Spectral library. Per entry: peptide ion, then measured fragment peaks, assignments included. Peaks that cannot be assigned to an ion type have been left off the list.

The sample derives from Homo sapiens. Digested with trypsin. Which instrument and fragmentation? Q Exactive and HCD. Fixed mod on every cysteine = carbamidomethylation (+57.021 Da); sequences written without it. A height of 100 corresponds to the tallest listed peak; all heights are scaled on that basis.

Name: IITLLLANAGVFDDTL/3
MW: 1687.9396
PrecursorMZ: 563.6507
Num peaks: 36
120.080 100 imm(F)
132.101 95 y1
158.092 10 int AN-CO
186.087 25 int AN
189.086 10 int DT-CO
199.180 76 a2
215.138 37 y2-H2O
217.080 10 int DT
227.175 52 b2
231.061 8 int DD
233.148 21 y2
263.102 14 int FD
299.171 8 int LAN
304.162 11 int GVF
310.211 31 b3-H2O
328.222 41 b3
332.108 7 int DDT
340.257 6 int LLL
378.129 24 int FDD
413.312 6 a4
423.297 16 b4-H2O
441.307 29 b4
445.194 5 y4-H2O
479.174 11 int FDDT
536.380 9 b5-H2O
554.388 27 b5
592.264 8 y5-H2O
610.273 8 y5
649.462 6 b6-H2O
667.474 11 b6
720.493 5 b7-H2O
738.511 10 b7
748.348 7 y7-H2O
766.356 6 y7
852.552 12 b8
980.612 7 b10
How sure: 99%